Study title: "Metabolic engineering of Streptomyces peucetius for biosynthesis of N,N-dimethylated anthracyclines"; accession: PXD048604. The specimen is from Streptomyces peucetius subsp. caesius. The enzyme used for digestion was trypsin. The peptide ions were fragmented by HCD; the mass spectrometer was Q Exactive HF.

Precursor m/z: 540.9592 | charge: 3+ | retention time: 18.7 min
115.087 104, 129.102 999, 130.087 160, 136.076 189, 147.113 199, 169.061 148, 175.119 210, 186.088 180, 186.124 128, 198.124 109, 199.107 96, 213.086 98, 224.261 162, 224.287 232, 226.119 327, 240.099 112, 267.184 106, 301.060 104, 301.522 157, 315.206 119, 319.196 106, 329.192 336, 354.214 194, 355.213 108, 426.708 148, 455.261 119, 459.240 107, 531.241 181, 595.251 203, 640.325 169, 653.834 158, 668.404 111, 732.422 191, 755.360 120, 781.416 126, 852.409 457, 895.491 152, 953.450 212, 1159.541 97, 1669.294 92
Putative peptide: KSVPQKTPDYSATAK (prob. 99%)
Modifications: none | Monoisotopic mass: 1619.8519 Da | Precursor mass error: +2.4 ppm | Explained intensity: 50% | Backbone bonds with an ion: 7 of 14 | Neutral mass: 1619.856 Da | Order not shown by the fragments: K1-V3, P4-K6, Y10-A12, T13-A14
Fragment annotation: 129.10 -> y1-H2O, 852.41 -> y8, 953.45 -> y9, 147.11 -> y1, 354.21 -> internal PQK, 136.08 -> immonium Y, 640.33 -> y6, 130.09 -> y1-NH3, 653.83 -> y12(2+), 426.71 -> y8(2+), 755.36 -> y7, 455.26 -> internal PQKT, 315.21 -> b3, 668.40 -> b6, 198.12 -> b2-H2O, 319.20 -> y3, 199.11 -> b2-NH3